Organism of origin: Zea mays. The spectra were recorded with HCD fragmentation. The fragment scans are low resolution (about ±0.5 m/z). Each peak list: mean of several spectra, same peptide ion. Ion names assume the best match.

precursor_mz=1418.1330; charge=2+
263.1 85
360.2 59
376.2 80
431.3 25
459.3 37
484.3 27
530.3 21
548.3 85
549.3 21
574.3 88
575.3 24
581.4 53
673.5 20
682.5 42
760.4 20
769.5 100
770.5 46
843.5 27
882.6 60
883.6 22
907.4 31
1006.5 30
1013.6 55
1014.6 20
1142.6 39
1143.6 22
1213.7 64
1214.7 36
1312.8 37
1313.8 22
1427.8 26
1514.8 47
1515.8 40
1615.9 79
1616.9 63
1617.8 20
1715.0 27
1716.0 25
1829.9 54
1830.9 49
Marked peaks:
y5: 581.4
y6 +T: 682.5
y7 +S: 769.5
y8 +L: 882.6
y9 +M: 1013.6
y10 +E: 1142.6
y11 +A: 1213.7
y12 +V: 1312.8
y13 +D: 1427.8
y14 +S: 1514.8
y15 +T: 1615.9
y16 +V: 1715.0
y17 +D: 1829.9
b2 +M[Oxidation]D: 263.1
b3 +L: 376.2
b5 +GD: 548.3
b7 +PD: 760.4
b8 +F: 907.4
b9 +V: 1006.5
b5-H2O: 530.3
b5 isotope: 549.3
y7 isotope: 770.5
y8 isotope: 883.6
y9 isotope: 1014.6
y10 isotope: 1143.6
y11 isotope: 1214.7
y12 isotope: 1313.8
y14 isotope: 1515.8
y15 isotope: 1616.9
y16 isotope: 1716.0
y17 isotope: 1830.9
Top hit: M[Oxidation]DLGDPDFVDVTSDVAEMLSTTFADK
Confidence in the match: 99%
Lower-ranked matches: n/a
PTMs: oxidation on M1; Formula: C121H187N27O47S2; Monoisotopic mass: 2834.2514 Da; Share of listed intensity explained: 81%